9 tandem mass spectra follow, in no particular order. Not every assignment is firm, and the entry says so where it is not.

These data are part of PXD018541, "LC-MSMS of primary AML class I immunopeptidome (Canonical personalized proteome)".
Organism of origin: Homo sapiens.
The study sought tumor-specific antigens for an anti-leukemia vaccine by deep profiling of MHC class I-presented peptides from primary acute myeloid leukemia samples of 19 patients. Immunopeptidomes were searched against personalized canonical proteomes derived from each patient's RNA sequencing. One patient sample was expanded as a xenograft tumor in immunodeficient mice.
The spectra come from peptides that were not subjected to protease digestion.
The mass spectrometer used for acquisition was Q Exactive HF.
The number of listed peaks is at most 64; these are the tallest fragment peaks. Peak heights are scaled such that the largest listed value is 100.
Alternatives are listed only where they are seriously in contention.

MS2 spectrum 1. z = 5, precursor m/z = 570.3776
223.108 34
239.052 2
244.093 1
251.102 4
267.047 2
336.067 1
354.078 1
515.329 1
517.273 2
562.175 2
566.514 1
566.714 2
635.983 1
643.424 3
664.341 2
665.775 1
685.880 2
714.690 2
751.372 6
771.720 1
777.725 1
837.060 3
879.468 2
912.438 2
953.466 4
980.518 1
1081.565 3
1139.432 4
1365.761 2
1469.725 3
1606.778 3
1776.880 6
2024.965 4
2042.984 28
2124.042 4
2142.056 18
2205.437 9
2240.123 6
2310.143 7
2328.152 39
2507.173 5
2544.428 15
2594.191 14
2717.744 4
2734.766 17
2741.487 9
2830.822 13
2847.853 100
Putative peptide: LRAPRKKIHRRVLKKNPLKNLRI, probability 60%
Annotation: 2847.85 -> parent; 2734.77 -> y22; 2205.44 -> b18; 2717.74 -> y22-NH3; 643.42 -> y5; 665.78 -> b16 3+; 515.33 -> y4

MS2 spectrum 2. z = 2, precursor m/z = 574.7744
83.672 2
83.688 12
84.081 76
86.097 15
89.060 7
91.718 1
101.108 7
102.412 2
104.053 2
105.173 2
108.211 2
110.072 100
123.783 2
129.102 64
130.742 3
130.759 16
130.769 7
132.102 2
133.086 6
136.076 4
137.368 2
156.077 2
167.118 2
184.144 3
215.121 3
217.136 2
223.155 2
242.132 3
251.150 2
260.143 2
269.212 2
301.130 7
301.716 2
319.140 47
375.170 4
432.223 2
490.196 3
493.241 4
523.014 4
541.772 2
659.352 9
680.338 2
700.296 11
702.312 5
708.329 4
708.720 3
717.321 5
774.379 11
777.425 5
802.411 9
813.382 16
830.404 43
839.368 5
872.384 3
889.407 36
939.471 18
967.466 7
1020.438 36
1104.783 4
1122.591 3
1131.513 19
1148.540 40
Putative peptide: KMDDLNLHY, probability 99%
Modified residues: none
Precursor mass error: +0.9 ppm
Cleavages seen: 7 of 8
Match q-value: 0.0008
Annotation: 110.07 -> immonium H; 84.08 -> immonium K-NH3; 319.14 -> y2; 830.40 -> b7; 1148.54 -> parent; 1020.44 -> y8; 889.41 -> y7; 939.47 -> a8; 813.38 -> b7-NH3; 86.10 -> immonium L/I; 700.30 -> b6-NH3; 774.38 -> y6; 802.41 -> a7; 659.35 -> y5; 967.47 -> b8; 301.13 -> y2-H2O; 101.11 -> a1; 717.32 -> b6; 375.17 -> b3; 136.08 -> immonium Y; 872.38 -> y7-NH3; 490.20 -> b4; 242.13 -> b2-H2O; 251.15 -> int(LH); 432.22 -> y3; 260.14 -> b2; 104.05 -> immonium M; 223.16 -> int(LH-CO)

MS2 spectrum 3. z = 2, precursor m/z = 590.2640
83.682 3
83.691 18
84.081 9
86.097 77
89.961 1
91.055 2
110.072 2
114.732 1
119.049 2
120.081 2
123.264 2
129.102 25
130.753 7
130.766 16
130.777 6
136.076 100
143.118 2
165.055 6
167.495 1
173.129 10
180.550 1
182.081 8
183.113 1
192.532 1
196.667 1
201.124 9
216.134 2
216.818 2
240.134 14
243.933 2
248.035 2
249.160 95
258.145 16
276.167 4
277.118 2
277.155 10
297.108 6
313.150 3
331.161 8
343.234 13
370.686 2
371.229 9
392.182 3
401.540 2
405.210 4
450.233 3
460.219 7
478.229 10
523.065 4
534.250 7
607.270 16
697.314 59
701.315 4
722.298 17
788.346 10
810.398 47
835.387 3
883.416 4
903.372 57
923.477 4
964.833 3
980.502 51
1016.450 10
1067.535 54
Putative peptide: YIDSKFEDY, probability 99%
Modified residues: none
Precursor mass error: +0.2 ppm
Cleavages seen: 6 of 8
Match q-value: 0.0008
Annotation: 136.08 -> immonium Y; 249.16 -> a2; 86.10 -> immonium L/I; 903.37 -> y7; 478.23 -> int(DSKF); 277.16 -> b2; 788.35 -> y6; 1016.45 -> y8; 84.08 -> immonium K-NH3; 182.08 -> y1; 331.16 -> int(DSK); 297.11 -> y2; 883.42 -> b7; 405.21 -> int(KFE); 701.32 -> y5; 313.15 -> int(DSK-H2O); 392.18 -> b3; 120.08 -> immonium F; 216.13 -> int(SK); 277.12 -> int(FE)

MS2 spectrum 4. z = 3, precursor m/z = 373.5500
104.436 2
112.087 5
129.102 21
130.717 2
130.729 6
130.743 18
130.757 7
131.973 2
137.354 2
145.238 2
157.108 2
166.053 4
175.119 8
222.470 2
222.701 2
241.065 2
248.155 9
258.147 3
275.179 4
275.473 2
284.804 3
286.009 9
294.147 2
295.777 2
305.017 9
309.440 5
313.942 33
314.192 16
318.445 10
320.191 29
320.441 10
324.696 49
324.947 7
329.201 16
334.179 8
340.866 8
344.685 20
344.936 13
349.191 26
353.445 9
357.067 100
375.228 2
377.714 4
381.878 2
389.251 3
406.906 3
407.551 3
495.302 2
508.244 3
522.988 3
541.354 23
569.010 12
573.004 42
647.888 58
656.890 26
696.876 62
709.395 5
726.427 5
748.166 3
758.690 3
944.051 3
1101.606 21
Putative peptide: KRVQVDVKM(+15.99), probability 90%
Modified residues: oxidation on M9
Precursor mass error: +0.4 ppm
Cleavages seen: 4 of 8
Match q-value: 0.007
Annotation: 248.16 -> b4-NH3 2+; 112.09 -> immonium R-NH3; 726.43 -> b6; 709.40 -> b6-NH3; 166.05 -> y1; 508.24 -> y4; 495.30 -> b4-NH3; 294.15 -> y2

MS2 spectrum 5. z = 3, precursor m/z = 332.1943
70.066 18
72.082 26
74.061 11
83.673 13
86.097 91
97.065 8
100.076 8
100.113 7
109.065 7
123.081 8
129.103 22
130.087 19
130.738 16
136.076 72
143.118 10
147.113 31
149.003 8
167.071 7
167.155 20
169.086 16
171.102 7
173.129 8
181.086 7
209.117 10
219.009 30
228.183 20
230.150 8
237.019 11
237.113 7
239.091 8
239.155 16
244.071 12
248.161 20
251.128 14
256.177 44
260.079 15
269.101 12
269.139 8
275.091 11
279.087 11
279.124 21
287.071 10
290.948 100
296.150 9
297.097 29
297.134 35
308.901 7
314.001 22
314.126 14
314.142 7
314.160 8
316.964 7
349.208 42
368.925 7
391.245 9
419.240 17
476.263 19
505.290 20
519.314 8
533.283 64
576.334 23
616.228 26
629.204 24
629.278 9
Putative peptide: RVYGGLTTK, probability 99%
Modified residues: none
Precursor mass error: +0.3 ppm
Cleavages seen: 7 of 8
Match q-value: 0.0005
Annotation: 86.10 -> immonium L/I; 136.08 -> immonium Y; 533.28 -> b5; 256.18 -> b2; 349.21 -> y3; 147.11 -> y1; 72.08 -> immonium V; 576.33 -> y6; 129.10 -> y1-H2O; 228.18 -> a2; 248.16 -> y2; 505.29 -> a5; 476.26 -> b4; 130.09 -> y1-NH3; 419.24 -> b3; 74.06 -> y1 2+; 391.25 -> a3; 519.31 -> y5; 230.15 -> y2-H2O

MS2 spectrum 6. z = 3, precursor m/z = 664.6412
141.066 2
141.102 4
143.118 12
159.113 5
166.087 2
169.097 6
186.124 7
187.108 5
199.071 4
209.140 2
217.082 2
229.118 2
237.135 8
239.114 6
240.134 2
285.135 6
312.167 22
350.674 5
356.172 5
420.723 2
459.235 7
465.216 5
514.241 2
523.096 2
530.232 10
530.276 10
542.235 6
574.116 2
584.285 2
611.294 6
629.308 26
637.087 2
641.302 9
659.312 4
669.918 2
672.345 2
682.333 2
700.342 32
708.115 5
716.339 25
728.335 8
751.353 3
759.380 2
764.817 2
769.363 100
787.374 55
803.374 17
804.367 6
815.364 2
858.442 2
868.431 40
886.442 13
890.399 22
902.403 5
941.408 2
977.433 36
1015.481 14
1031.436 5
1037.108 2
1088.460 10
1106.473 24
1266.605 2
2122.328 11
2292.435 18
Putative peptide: HTFSGVASVESSSGEAFHVG, probability 99%
Modified residues: none
Precursor mass error: -0.2 ppm
Cleavages seen: 14 of 19
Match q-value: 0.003
Annotation: 769.36 -> b8-H2O; 787.37 -> b8; 868.43 -> b9-H2O; 977.43 -> y10; 700.34 -> b7; 629.31 -> b6; 716.34 -> y7; 1106.47 -> y11; 312.17 -> y3; 890.40 -> y9; 803.37 -> y8; 1015.48 -> b10; 886.44 -> b9; 530.28 -> y5; 1088.46 -> y11-H2O; 530.23 -> b5; 641.30 -> y6-H2O; 237.14 -> int(HV); 459.24 -> y4; 285.14 -> int(FH); 611.29 -> b6-H2O; 169.10 -> int(SV-H2O); 239.11 -> b2; 350.67 -> b7 2+; 159.11 -> int(SV-CO); 187.11 -> int(SV); 356.17 -> int(AFH); 659.31 -> y6; 199.07 -> int(ES-H2O); 751.35 -> y16-H2O 2+; 229.12 -> int(VE); 682.33 -> b7-H2O; 217.08 -> int(ES); 759.38 -> a8; 209.14 -> int(HV-CO); 858.44 -> a9; 672.35 -> a7

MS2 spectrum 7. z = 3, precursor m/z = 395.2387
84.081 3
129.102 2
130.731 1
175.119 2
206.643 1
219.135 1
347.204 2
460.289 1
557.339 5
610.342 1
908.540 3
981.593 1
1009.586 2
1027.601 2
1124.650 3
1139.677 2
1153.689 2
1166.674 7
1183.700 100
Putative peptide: RVRQSPLATR, probability 90%
Modified residues: none
Precursor mass error: -0.2 ppm
Cleavages seen: 7 of 9
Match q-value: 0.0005
Annotation: 1183.70 -> parent; 557.34 -> y5; 908.54 -> b8; 1027.60 -> y9; 347.20 -> y3; 175.12 -> y1; 1009.59 -> b9; 460.29 -> y4; 610.34 -> b5-NH3; 981.59 -> a9; 206.64 -> b3 2+

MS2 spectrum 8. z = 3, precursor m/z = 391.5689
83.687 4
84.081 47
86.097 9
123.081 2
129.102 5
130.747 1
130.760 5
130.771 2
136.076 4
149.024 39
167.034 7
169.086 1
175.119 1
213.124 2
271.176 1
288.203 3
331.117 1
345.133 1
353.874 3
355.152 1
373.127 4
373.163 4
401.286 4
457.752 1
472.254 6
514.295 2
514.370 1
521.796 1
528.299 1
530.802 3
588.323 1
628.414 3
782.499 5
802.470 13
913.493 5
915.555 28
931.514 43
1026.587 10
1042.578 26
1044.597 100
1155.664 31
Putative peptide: KEMRNLIRL, probability 99%
Modified residues: none
Precursor mass error: -0.9 ppm
Cleavages seen: 6 of 8
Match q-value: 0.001
Annotation: 1044.60 -> y8; 84.08 -> immonium K-NH3; 915.56 -> y7; 1026.59 -> y8-H2O; 86.10 -> immonium L/I; 401.29 -> y3; 288.20 -> y2; 628.41 -> y5; 514.37 -> y4; 271.18 -> y2-NH3

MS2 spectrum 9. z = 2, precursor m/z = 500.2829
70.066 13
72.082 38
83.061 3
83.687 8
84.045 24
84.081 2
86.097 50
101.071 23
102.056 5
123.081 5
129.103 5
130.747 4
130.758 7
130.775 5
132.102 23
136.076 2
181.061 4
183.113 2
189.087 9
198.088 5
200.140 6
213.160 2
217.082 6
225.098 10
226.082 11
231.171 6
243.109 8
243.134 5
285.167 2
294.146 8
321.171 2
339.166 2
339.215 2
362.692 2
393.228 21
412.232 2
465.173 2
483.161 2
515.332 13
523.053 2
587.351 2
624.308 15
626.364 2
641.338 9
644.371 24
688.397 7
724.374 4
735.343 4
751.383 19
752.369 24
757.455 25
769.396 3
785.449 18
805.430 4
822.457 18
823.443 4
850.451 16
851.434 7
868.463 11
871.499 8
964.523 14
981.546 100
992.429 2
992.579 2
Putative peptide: QNLERQVL, probability 99%
Modified residues: none
Precursor mass error: +0.4 ppm
Cleavages seen: 7 of 7
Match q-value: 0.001
Annotation: 86.10 -> immonium L/I; 72.08 -> immonium V; 757.46 -> y6; 752.37 -> b6-NH3; 644.37 -> y5; 84.05 -> immonium E-H2O; 101.07 -> a1; 132.10 -> y1; 751.38 -> b6-H2O; 850.45 -> b7-H2O; 624.31 -> b5-NH3; 515.33 -> y4; 868.46 -> b7; 226.08 -> b2-NH3; 225.10 -> b2-H2O; 641.34 -> b5; 243.11 -> b2; 871.50 -> y7; 851.43 -> b7-NH3; 231.17 -> y2; 102.06 -> immonium E; 243.13 -> int(LE); 769.40 -> b6; 213.16 -> y2-H2O; 626.36 -> y5-H2O; 339.17 -> b3-NH3; 321.17 -> b5 2+; 285.17 -> int(RQ)